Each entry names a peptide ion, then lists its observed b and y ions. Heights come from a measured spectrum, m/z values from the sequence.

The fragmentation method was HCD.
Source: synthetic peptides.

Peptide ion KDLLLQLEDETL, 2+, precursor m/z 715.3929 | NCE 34
132.102 408 y1
233.150 999 y2
244.129 259 b2
356.224 56 b6++
357.213 372 b3
362.192 24 y3
412.766 23 b7++
470.297 435 b4
477.219 13 y4
477.287 17 b8++
534.800 25 b9++
583.381 507 b5
599.322 62 b10++
606.262 21 y5
649.846 46 b11++
711.440 351 b6
719.346 49 y6
824.524 230 b7
847.404 24 y7
953.567 178 b8
960.488 7 y8
1068.594 232 b9
1197.636 220 b10
1298.684 41 b11

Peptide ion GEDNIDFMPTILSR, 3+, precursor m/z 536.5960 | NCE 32
175.119 92 y1
187.071 149 b2
262.151 22 y2
302.098 41 b3
343.713 512 y6++
375.235 303 y3
416.141 35 b4
488.319 356 y4
529.225 82 b5
589.367 349 y5
644.252 57 b6
686.420 999 y6
791.321 163 b7
817.460 58 y7
922.361 58 b8
1079.555 59 y9

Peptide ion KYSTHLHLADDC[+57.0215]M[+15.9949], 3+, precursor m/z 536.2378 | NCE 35
166.053 999 y1
292.166 34 b2
309.156 10 b5++
326.084 77 y2
379.198 8 b3
434.227 142 b7++
480.245 17 b4
490.769 100 b8++
526.288 79 b9++
583.801 97 b10++
617.304 38 b5
641.315 189 b11++
721.330 40 b12++
730.388 53 b6
867.447 31 b7
980.531 12 b8

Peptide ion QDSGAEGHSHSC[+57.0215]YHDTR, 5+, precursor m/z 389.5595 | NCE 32
175.119 85 y1
244.093 28 b2
264.630 140 y4++
276.167 999 y2
331.125 7 b3
346.162 36 y5++
359.151 12 y8+++
388.146 43 b4
391.194 193 y3
426.177 33 y6++
433.848 78 y10+++
435.173 11 b9++
452.855 102 y11+++
459.183 9 b5
469.693 111 y7++
495.869 37 y12+++
519.548 24 y13+++
528.253 210 y4
538.222 117 y8++
538.555 20 y14+++
581.738 131 y9++
650.268 27 y10++
678.779 41 y11++
691.316 126 y5
777.295 25 b14++
851.346 78 y6
938.378 172 y7
1075.437 33 y8
1162.469 28 y9

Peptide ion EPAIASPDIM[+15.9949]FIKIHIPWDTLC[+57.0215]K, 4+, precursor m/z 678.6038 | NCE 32
147.113 92 y1
227.103 46 b2
298.140 41 b3
307.143 140 y2
420.228 38 y3
460.221 438 y7++
516.763 26 y8++
521.275 123 y4
569.293 24 b6
585.292 58 y9++
598.327 24 b16+++
636.302 123 y5
641.834 27 y10++
644.348 30 y15+++
666.346 28 b7
705.882 36 y11++
715.041 422 y17+++
715.373 439 b13++
744.051 155 y18+++
762.424 68 y12++
767.731 36 y19+++
802.424 65 b21+++
805.425 31 y20+++
822.381 126 y6
835.958 91 y13++
840.445 26 b15++
861.455 43 y22+++
909.476 119 y14++
919.434 999 y7
1023.531 67 y16++
1032.518 73 y8
1072.058 138 y17++
1115.574 34 y18++
1151.092 41 y19++
1169.577 44 y9
1410.756 25 y11

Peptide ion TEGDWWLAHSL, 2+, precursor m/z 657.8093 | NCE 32
110.071 229 immonium H
132.102 52 y1
219.134 87 y2
231.098 999 b2
288.119 183 b3
356.193 907 y3
403.146 290 b4
427.230 556 y4
540.314 556 y5
589.225 96 b5
726.393 607 y6
775.305 31 b6
912.473 332 y7
1027.500 97 y8
1084.521 809 y9
1213.564 48 y10

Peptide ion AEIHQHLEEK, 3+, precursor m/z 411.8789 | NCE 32
147.113 538 y1
201.087 503 b2
276.155 478 y2
328.174 31 y5++
358.677 75 b6++
405.198 226 y3
415.219 46 b7++
451.230 44 b4
460.733 999 y7++
479.741 43 b8++
517.275 268 y8++
518.282 323 y4
544.262 68 b9++
579.289 81 b5
581.796 61 y9++
655.341 378 y5
716.347 125 b6
783.400 315 y6
920.458 119 y7

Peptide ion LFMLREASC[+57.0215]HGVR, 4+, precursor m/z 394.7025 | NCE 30
175.119 472 y1
234.638 360 y4++
261.160 115 b2
274.187 73 y2
314.653 92 y5++
331.209 959 y3
357.842 37 y9+++
358.169 77 y6++
393.687 77 y7++
395.537 130 y10+++
439.217 859 y11+++
468.268 671 y4
488.240 816 y12+++
536.259 128 y9++
592.801 999 y10++
628.298 198 y5
658.322 860 y11++
715.330 87 y6
786.368 45 y7
915.410 36 y8

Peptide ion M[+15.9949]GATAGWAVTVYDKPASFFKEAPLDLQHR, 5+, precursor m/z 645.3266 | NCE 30
175.119 339 y1
205.064 543 b2
276.101 424 b3
277.164 209 y4++
312.178 252 y2
334.677 59 y5++
377.149 86 b4
439.746 353 y7++
440.236 439 y3
448.186 70 b5
475.264 111 y8++
505.208 184 b6
539.786 59 y9++
553.320 376 y4
585.977 82 y15+++
603.833 117 y10++
628.676 79 y16+++
668.347 308 y5
677.367 140 y11++
691.287 189 b7
721.372 324 y18+++
734.350 118 b14++
754.395 301 y19+++
762.324 282 b8
781.432 158 y6
788.078 367 y20+++
794.418 134 y13++
821.101 110 y21+++
829.936 214 y14++
844.780 93 y22+++
878.462 999 y15++
878.484 999 y7
949.521 223 y8
1078.564 147 y9
1081.555 144 y18++

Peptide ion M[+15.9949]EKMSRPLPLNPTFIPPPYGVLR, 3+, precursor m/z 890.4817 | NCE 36
175.119 89 y1
401.235 135 y7++
449.761 97 y8++
495.249 43 b8++
600.317 43 b10++
657.339 90 b11++
704.409 142 y6
756.389 35 b13++
801.462 201 y7
898.515 999 y8
989.491 55 b8
1011.599 121 y9
1158.667 158 y10
1199.628 44 b10
1313.670 98 b11
1356.767 65 y12

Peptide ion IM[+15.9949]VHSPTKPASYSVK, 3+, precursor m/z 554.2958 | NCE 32
147.113 187 y1
246.181 56 y2
261.127 205 b2
292.647 14 b5++
333.213 58 y3
360.195 60 b3
376.203 755 y7++
440.250 40 y8++
455.744 31 b8++
496.277 45 y4
497.254 108 b4
504.271 41 b9++
539.301 46 y10++
539.789 34 b10++
582.817 186 y11++
583.305 259 b11++
583.309 259 y5
584.286 208 b5
651.346 195 y12++
654.346 232 y6
664.837 15 b12++
681.339 30 b6
700.880 250 y13++
708.353 38 b13++
751.398 999 y7
774.398 210 y14++
782.387 172 b7
879.493 64 y8
910.482 75 b8
980.541 30 y9
1077.594 171 y10
1164.626 106 y11
1165.603 53 b11

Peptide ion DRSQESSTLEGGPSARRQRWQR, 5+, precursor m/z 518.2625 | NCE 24
175.119 10 y1
244.117 9 b4++
272.135 19 b2
308.638 95 b5++
352.154 93 b6++
359.167 11 b3
395.670 21 b7++
446.194 19 b8++
466.592 26 y11+++
485.599 440 y12+++
487.226 140 b4
489.257 12 y3
502.736 13 b9++
528.614 999 y13+++
566.308 717 y14+++
599.991 494 y15+++
616.269 175 b5
629.002 496 y16+++
658.012 208 y17+++
701.026 35 y18+++
703.301 90 b6
790.333 79 b7
891.380 81 b8
1004.464 10 b9

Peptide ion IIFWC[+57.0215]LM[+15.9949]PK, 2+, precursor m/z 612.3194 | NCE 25
227.175 510 b2
244.166 118 y2
374.244 67 b3
425.701 75 y6++
499.235 356 y7++
664.316 265 y5
850.395 351 y6
997.463 999 y7

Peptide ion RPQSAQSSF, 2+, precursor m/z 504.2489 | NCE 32
166.086 999 y1
235.130 10 b4++
253.118 510 y2
254.161 131 b2
270.648 53 b5++
334.677 125 b6++
340.150 63 y3
378.193 107 b7++
382.220 124 b3
421.709 19 b8++
468.209 12 y4
469.252 131 b4
540.289 563 b5
668.347 952 b6
755.379 652 b7
842.411 660 b8